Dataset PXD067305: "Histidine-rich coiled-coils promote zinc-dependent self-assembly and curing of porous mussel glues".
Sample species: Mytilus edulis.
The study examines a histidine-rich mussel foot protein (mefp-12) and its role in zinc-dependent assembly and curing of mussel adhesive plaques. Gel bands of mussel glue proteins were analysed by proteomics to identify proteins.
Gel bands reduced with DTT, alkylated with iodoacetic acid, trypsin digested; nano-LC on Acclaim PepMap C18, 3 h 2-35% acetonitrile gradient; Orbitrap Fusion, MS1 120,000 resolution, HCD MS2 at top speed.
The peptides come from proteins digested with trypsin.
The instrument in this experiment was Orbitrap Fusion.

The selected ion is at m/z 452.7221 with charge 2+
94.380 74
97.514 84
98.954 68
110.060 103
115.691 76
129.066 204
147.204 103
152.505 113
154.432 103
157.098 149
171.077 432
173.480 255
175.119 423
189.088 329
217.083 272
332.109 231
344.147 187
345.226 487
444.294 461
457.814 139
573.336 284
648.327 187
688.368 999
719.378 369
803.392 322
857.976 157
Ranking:
#1 TDDEVVAR | 0.99
PTMs: none; Molecular formula: C36H61N11O16; Monoisotopic mass: 903.4298 Da; Explained intensity: 60%; Cleavages seen: 6 of 7; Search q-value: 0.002; Organism: Mytilus edulis
Assigned peaks: 175.119 -> y1+, 189.088 -> a2+, 217.083 -> b2+, 332.109 -> b3+, 344.147 -> int(DEV), 345.226 -> y3+, 444.294 -> y4+, 573.336 -> y5+, 688.368 -> y6+, 803.392 -> y7+